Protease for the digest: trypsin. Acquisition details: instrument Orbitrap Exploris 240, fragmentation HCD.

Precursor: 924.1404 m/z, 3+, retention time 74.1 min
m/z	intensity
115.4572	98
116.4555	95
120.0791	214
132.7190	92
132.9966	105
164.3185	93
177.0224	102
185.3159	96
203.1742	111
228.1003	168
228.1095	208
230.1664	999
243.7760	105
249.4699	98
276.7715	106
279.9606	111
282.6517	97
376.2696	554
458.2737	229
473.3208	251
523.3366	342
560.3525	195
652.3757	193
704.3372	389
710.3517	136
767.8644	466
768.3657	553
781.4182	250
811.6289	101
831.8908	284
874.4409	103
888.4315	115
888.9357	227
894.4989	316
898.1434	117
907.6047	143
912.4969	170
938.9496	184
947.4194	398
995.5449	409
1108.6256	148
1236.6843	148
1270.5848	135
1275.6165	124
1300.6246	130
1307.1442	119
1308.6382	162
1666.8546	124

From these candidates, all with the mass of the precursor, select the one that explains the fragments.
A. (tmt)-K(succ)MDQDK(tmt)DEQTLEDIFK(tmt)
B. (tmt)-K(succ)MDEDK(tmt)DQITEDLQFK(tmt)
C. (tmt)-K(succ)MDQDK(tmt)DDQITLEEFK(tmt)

Answer: C ((tmt)-K(succ)MDQDK(tmt)DDQITLEEFK(tmt)). Matched fragment ions of the b and y series: 7 for A, 4 for B and 16 for C.

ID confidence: fairly confident, 90%
Labelled peaks: imm(F) = 120.0791 | whole tag = 230.1664 | y1 = 376.2696 | b1 = 458.2737 | y2 = 523.3366 | y3 = 652.3757 | b3 = 704.3372 | b7^2 = 710.3517 | b8^2 = 767.8644 | b8^2 isotope = 768.3657 | y4 = 781.4182 | b9^2 = 831.8908 | b10^2 = 888.4315 | b10^2 isotope = 888.9357 | y5 = 894.4989 | y11^2 = 912.4969 | b11^2 = 938.9496 | b5 = 947.4194 | y6 = 995.5449 | y7 = 1108.6256 | y8 = 1236.6843